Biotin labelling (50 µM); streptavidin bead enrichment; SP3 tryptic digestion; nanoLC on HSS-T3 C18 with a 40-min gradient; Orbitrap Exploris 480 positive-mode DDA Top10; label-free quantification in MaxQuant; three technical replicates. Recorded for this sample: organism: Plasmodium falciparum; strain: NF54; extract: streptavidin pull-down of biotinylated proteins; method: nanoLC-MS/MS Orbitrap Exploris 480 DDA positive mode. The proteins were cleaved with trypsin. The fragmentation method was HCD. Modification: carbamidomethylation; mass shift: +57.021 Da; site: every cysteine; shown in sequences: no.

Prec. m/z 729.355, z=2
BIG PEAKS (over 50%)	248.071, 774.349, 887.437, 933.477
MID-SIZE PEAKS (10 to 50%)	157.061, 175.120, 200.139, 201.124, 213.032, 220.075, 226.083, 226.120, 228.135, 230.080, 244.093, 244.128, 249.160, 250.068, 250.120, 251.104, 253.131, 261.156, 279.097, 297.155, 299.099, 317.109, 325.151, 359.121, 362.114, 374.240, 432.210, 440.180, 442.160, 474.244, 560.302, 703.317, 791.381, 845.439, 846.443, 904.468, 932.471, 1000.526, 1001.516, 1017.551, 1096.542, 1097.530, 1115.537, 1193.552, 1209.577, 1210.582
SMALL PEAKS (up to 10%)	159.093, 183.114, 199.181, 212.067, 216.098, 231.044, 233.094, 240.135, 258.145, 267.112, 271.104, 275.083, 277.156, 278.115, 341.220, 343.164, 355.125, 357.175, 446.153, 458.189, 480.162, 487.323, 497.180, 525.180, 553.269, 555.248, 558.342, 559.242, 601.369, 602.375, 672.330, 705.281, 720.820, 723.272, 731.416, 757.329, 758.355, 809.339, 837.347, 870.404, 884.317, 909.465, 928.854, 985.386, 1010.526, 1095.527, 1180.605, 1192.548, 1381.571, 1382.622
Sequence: ENVDIIANDQGNR
Chance of being right: 99%
Molecular formula: C58H96N20O24
Theoretical neutral mass: 1456.6906 Da
Bonds covered: 8 of 12
Measured neutral mass: 1456.695 Da
Fragment annotation:
* 175.120 = y1
* 216.098 = a2
* 226.083 = b2-H2O
* 244.093 = b2
* 325.151 = b3-H2O
* 343.164 = b3
* 440.180 = b4-H2O
* 458.189 = b4
* 474.244 = y4
* 553.269 = b5-H2O
* 703.317 = y6
* 757.329 = y7-NH3
* 774.349 = y7
* 870.404 = y8-NH3
* 887.437 = y8
* 1000.526 = y9
* 1097.530 = y10-H2O
* 1115.537 = y10